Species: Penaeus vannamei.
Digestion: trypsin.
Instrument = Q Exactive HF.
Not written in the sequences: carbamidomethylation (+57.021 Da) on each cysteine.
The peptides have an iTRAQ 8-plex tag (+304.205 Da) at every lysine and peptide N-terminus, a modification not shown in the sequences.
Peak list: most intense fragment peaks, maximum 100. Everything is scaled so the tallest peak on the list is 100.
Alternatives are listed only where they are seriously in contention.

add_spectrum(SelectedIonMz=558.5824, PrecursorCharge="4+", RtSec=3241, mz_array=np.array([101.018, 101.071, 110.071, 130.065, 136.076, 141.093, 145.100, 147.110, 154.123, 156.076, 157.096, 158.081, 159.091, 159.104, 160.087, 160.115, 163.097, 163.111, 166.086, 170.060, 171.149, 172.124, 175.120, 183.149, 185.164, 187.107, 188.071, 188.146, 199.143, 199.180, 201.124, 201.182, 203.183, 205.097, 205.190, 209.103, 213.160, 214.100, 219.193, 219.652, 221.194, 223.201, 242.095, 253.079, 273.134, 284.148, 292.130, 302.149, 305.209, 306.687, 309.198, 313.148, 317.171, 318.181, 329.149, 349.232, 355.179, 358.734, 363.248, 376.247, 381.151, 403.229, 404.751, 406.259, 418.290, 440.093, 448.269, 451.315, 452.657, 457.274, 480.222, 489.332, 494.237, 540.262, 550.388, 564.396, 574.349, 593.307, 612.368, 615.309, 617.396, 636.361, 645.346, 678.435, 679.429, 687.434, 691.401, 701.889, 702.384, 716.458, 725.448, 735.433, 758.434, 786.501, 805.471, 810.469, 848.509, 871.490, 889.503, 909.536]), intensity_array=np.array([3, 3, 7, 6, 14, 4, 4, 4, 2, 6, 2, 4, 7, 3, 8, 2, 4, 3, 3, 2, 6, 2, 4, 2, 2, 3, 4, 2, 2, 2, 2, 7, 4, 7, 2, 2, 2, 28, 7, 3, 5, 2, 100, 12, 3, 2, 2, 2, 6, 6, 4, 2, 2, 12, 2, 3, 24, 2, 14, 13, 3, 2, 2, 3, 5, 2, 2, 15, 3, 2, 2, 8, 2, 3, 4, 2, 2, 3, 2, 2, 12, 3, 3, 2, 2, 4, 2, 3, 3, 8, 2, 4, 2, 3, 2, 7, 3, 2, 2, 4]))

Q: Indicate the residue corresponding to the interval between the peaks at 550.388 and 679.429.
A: Peak-to-peak difference 129.041; matches glutamate (E), residue mass 129.043.

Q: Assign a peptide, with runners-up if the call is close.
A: AIQVILGDAHVMEVK 99%

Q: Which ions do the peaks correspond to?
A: 101.071 [immonium Q] | 110.071 [immonium H] | 376.247 [b1+] | 451.315 [y1+] | 489.332 [b2+] | 550.388 [y2+] | 617.396 [b3+] | 645.346 [y9++] | 679.429 [y3+] | 701.889 [y10++] | 716.458 [b4+] | 758.434 [y11++] | 810.469 [y4+] | 909.536 [y5+]

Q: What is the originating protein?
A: Beta-1,3-glucan-binding protein (C7M84_006714, A0A3R7PKG4), residues 1324 to 1338.

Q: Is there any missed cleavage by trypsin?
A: None.